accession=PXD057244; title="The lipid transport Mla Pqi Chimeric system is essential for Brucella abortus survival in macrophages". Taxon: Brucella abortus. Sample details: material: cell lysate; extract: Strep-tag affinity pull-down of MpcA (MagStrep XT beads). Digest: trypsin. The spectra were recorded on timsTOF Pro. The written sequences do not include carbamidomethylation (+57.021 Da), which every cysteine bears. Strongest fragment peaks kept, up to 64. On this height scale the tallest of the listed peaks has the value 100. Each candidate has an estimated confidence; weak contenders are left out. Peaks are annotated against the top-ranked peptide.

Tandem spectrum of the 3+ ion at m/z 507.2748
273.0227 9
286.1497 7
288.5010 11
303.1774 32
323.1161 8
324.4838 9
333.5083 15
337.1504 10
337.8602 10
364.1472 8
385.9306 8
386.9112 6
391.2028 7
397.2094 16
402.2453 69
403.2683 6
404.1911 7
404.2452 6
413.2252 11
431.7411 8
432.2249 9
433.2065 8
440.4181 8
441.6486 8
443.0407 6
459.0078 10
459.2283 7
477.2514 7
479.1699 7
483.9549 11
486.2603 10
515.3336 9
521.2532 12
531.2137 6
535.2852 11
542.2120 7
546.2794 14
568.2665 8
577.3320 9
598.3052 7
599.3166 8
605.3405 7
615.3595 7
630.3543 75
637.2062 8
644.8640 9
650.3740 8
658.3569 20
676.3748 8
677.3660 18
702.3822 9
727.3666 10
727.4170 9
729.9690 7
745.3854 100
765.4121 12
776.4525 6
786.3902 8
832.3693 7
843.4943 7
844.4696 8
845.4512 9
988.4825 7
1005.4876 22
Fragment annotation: [(745.3854, "y6"), (630.3543, "y5"), (402.2453, "y3"), (303.1774, "y2"), (1005.4876, "b9"), (658.3569, "b6-18"), (727.3666, "y6-18"), (515.3336, "y4"), (364.1472, "int. FES"), (676.3748, "b6"), (286.1497, "y2-17"), (459.2283, "b4-17")]
Putative IDs:
  AKFESLVDDLVQR | 99%
Formula: C67H110N18O22 | Error: -1.1 ppm | Intensity explained: 44% | Bonds covered: 6 of 12 | Residues whose order the peaks leave open: A1-L6, Q12-R13